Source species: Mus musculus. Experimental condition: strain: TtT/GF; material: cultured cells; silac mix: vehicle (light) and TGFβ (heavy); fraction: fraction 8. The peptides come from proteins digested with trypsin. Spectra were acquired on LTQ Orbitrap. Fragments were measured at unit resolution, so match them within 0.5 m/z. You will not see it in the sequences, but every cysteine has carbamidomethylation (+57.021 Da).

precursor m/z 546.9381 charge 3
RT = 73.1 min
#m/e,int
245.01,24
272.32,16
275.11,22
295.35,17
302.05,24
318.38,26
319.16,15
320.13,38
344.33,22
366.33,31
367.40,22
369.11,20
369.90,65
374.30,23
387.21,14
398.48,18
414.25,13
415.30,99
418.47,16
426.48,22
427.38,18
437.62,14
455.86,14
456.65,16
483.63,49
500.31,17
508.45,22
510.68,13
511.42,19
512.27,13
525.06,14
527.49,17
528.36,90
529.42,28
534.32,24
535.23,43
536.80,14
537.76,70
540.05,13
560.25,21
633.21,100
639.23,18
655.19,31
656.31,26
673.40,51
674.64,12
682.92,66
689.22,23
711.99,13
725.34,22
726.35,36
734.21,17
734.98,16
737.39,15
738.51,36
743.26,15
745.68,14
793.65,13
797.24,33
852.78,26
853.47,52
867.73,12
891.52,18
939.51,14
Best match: CNVWILDGDLYHK[Label:13C(6)]
P(correct): 99%
PTMs: a heavy SILAC label on K13 | Explained intensity: 33% | Backbone bonds with an ion: 6 of 12 | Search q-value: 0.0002 | Precursor neutral mass: 1637.792 Da | Stretches of unproven order: C1-N2, G8-K13
Assignments: b2 = 275.11, y6²⁺ = 369.90, b3 = 374.30, y8²⁺ = 483.63, b9-H2O²⁺ = 528.36, b4 = 560.25, y10²⁺ = 633.21, b5 = 673.40, y11²⁺ = 682.92, y6 = 738.51, y7 = 853.47